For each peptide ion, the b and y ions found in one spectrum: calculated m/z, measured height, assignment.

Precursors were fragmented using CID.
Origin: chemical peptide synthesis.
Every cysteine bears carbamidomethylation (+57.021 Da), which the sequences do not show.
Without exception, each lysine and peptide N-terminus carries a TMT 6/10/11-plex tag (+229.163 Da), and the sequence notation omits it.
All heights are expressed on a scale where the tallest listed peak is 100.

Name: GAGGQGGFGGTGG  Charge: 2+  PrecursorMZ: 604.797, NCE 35
mz 234.108 intens 12 y3; mz 287.192 intens 3 b1; mz 291.130 intens 9 y4; mz 348.151 intens 33 y5;
mz 358.229 intens 12 b2; mz 415.250 intens 6 b3; mz 472.272 intens 12 b4; mz 495.220 intens 21 y6;
mz 552.241 intens 18 y7; mz 600.330 intens 9 b5; mz 657.352 intens 18 b6; mz 714.373 intens 30 b7;
mz 737.321 intens 3 y9; mz 794.343 intens 6 y10; mz 851.364 intens 9 y11; mz 861.442 intens 100 b8;
mz 918.463 intens 36 b9; mz 975.485 intens 24 b10

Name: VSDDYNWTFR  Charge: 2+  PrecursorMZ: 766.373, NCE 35
mz 322.187 intens 2 y2; mz 329.239 intens 20 b1; mz 416.271 intens 6 b2; mz 423.235 intens 3 y3;
mz 531.298 intens 65 b3; mz 602.257 intens 6 y9^2; mz 609.314 intens 9 y4; mz 646.325 intens 100 b4;
mz 723.357 intens 8 y5; mz 809.388 intens 3 b5; mz 886.421 intens 84 y6; mz 923.431 intens 13 b6;
mz 1001.448 intens 61 y7; mz 1109.510 intens 11 b7; mz 1116.474 intens 5 y8; mz 1203.506 intens 30 y9;
mz 1210.558 intens 9 b8; mz 1357.626 intens 9 b9

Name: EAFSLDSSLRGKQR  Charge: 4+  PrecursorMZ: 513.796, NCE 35
mz 175.119 intens 2 y1; mz 359.213 intens 5 b1; mz 387.574 intens 100 y8^3; mz 425.916 intens 2 y9^3;
mz 430.250 intens 6 b2; mz 463.611 intens 3 y10^3; mz 492.621 intens 4 y11^3; mz 493.825 intens 5 y6^2;
mz 541.644 intens 1 y12^3; mz 565.323 intens 3 y13^3; mz 577.318 intens 7 b3; mz 580.857 intens 10 y8^2;
mz 584.002 intens 2 b12^3; mz 626.688 intens 11 b13^3; mz 638.370 intens 8 y9^2; mz 664.350 intens 10 b4;
mz 694.912 intens 3 y10^2; mz 738.428 intens 2 y11^2; mz 777.434 intens 1 b5; mz 811.962 intens 1 y12^2;
mz 847.481 intens 3 y13^2; mz 892.461 intens 17 b6

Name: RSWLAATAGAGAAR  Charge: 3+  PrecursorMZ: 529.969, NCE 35
mz 175.119 intens 10 y1; mz 330.195 intens 10 b3^2; mz 373.201 intens 30 y9^2; mz 374.215 intens 30 y4;
mz 386.737 intens 20 b4^2; mz 408.720 intens 20 y10^2; mz 422.256 intens 50 b5^2; mz 445.252 intens 20 y5;
mz 457.774 intens 70 b6^2; mz 502.273 intens 100 y6; mz 508.298 intens 60 b7^2; mz 543.817 intens 40 b8^2;
mz 572.327 intens 50 b9^2; mz 573.310 intens 70 y7; mz 607.846 intens 30 b10^2; mz 636.357 intens 60 b11^2;
mz 671.875 intens 60 b12^2; mz 674.358 intens 50 y8; mz 707.394 intens 50 b13^2; mz 745.395 intens 30 y9;
mz 816.432 intens 20 y10; mz 843.504 intens 10 b5

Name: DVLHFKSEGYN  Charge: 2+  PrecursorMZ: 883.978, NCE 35
mz 345.197 intens 32 b1; mz 444.266 intens 27 b2; mz 557.350 intens 40 b3; mz 569.220 intens 3 y5;
mz 599.871 intens 46 b6^2; mz 605.806 intens 4 y8^2; mz 643.387 intens 14 b7^2; mz 662.348 intens 6 y9^2;
mz 694.409 intens 52 b4; mz 707.908 intens 71 b8^2; mz 711.883 intens 8 y10^2; mz 736.419 intens 31 b9^2;
mz 817.951 intens 100 b10^2; mz 841.477 intens 27 b5; mz 926.478 intens 21 y6; mz 1073.547 intens 28 y7;
mz 1198.735 intens 3 b6; mz 1210.605 intens 35 y8; mz 1323.689 intens 13 y9; mz 1422.758 intens 12 y10

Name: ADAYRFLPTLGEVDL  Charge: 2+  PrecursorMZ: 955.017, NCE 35
mz 301.207 intens 1 b1; mz 416.234 intens 10 b2; mz 487.271 intens 1 b3; mz 533.798 intens 1 b7^2;
mz 632.848 intens 3 b9^2; mz 645.345 intens 1 y6; mz 650.335 intens 3 b4; mz 689.390 intens 10 b10^2;
mz 711.885 intens 4 y12^2; mz 717.901 intens 6 b11^2; mz 746.393 intens 2 y7; mz 782.422 intens 55 b12^2;
mz 804.917 intens 2 y14^2; mz 806.436 intens 4 b5; mz 831.956 intens 31 b13^2; mz 843.446 intens 10 y8;
mz 889.470 intens 100 b14^2; mz 1066.588 intens 17 b7; mz 1259.699 intens 2 y11; mz 1264.689 intens 2 b9;
mz 1377.773 intens 2 b10; mz 1493.800 intens 7 y13; mz 1563.837 intens 2 b12

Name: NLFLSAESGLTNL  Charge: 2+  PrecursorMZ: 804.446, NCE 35
mz 246.145 intens 6 y2; mz 344.213 intens 6 b1; mz 347.193 intens 11 y3; mz 457.297 intens 15 b2;
mz 460.277 intens 4 y4; mz 517.298 intens 7 y5; mz 604.330 intens 80 y6; mz 717.450 intens 100 b4;
mz 733.373 intens 24 y7; mz 875.519 intens 37 b6; mz 891.442 intens 30 y9; mz 1004.526 intens 69 y10;
mz 1091.593 intens 24 b8; mz 1148.615 intens 26 b9; mz 1151.594 intens 4 y11; mz 1261.699 intens 46 b10;
mz 1264.678 intens 4 y12; mz 1362.747 intens 19 b11

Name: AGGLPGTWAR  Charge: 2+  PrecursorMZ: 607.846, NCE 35
mz 175.119 intens 5 y1; mz 246.156 intens 2 y2; mz 301.207 intens 18 b1; mz 358.229 intens 5 b2;
mz 415.250 intens 35 b3; mz 432.235 intens 4 y3; mz 528.334 intens 100 b4; mz 533.283 intens 2 y4;
mz 590.305 intens 10 y5; mz 625.387 intens 3 b5; mz 682.409 intens 8 b6; mz 687.357 intens 68 y6;
mz 783.456 intens 34 b7; mz 800.441 intens 7 y7; mz 857.463 intens 10 y8; mz 914.484 intens 47 y9;
mz 969.536 intens 17 b8; mz 1040.573 intens 25 b9